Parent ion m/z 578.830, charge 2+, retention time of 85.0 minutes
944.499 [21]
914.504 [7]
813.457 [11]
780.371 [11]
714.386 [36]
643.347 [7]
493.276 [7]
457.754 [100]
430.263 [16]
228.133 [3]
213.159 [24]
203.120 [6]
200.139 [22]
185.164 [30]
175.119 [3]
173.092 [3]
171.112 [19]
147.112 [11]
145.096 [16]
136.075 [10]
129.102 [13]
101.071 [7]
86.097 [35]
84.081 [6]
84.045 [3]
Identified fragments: y1 175.119 | y6 643.347 | y7 714.386 | y8 813.457 | y9 944.499 | b2 213.159 | a2 185.164 | Imm-Q-NH3 84.045 | Imm-L/I 86.097 | Imm-Q 101.071
Possible peptides:
- LVMVAAQTPAR [99%]
PTMs: none; Monoisotopic mass: 1155.6434 Da; Intensity explained: 41%; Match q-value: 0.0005; Protein: Hydrolase or acyltransferase (PP_0408, Q88QT0); Residues whose order the peaks leave open: L1-V2, A6-A10

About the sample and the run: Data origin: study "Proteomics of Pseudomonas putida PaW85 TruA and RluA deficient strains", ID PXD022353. Sample species: Pseudomonas putida KT2440. Sample conditions: strain: PaW85 (KT2440 isogenic); material: whole cells; genotype: wild type; medium: M9 glucose + casamino acids; time: mid-log phase. Digestion enzyme: trypsin. Spectra from LTQ Orbitrap XL.